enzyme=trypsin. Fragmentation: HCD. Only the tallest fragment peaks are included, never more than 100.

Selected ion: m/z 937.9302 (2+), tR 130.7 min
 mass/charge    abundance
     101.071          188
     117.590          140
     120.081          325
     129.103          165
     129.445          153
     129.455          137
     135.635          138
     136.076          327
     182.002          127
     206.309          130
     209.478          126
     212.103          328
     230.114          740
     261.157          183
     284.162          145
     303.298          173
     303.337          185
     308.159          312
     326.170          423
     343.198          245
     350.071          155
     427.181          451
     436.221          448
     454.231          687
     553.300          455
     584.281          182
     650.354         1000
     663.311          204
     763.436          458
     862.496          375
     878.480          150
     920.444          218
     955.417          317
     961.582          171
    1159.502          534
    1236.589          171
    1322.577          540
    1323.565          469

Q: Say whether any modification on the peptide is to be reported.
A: Yes, the peptide is modified: cyclisation to pyroglutamate on the N-terminus and carbamidomethylation on C12.

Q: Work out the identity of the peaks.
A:
101.071  imm(Q)
120.081  imm(F)
129.103  y1-H2O
136.076  imm(Y)
212.103  int. TQ-H2O
230.114  int. TQ
261.157  y2
308.159  b3-H2O
326.170  b3
343.198  int. ITQ
436.221  b4-H2O
454.231  b4
553.300  b5
663.311  y5
920.444  b8
955.417  y7
1159.502  y9
1322.577  y10
1323.565  b11-H2O

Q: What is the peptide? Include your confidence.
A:
1. [Gln->pyro-Glu]-QITQVYGFYEEC[Carbamidomethyl]LNK, probability 99%

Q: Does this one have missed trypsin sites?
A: Missed cleavages: none.

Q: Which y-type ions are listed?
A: y2, y5, y7, y9 and y10.